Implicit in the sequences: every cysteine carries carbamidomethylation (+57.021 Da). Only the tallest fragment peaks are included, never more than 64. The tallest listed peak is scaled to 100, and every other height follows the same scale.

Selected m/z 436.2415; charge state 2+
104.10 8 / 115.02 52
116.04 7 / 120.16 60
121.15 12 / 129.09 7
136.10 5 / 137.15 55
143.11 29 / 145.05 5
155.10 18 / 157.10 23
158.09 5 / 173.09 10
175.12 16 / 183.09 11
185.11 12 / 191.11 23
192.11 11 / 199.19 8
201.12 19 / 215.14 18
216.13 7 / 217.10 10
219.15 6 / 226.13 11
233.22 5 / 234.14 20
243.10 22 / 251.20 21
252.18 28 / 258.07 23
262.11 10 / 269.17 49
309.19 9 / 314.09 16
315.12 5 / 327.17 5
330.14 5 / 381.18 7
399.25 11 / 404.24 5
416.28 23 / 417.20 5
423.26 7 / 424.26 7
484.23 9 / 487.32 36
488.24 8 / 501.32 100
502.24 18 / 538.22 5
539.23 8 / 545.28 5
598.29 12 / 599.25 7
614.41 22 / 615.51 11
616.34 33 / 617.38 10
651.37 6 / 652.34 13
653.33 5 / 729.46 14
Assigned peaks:
155.10 → y1
269.17 → y2
416.28 → y3
487.32 → y4
616.34 → y5
729.46 → y6
143.11 → b2
137.15 → y1-H2O
251.20 → y2-H2O
252.18 → y2-NH3
399.25 → y3-NH3
598.29 → y5-H2O
115.02 → a2
120.16 → imm(F)
417.20 → y3 M+1
488.24 → y4 M+1
617.38 → y5 M+1
Sequence: AAIEAFNK(+8)
How sure: 99%
Alternatives: nothing close
Calculated mass: 870.4691 Da
Precursor error: -0.7 ppm
Cleavages seen: 6 of 7
From protein: Signal recognition particle subunit SRP68 (SRP68, Q9UHB9)
Location: 206-213
Precursor neutral mass: 870.468 Da
Residues whose order the peaks leave open: none

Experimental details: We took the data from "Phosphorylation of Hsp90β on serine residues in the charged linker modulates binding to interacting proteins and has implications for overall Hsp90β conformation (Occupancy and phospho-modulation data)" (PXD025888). Derived from Homo sapiens. Mass spectrometer used: Orbitrap Fusion. Fragment m/z values are accurate only to about 0.5.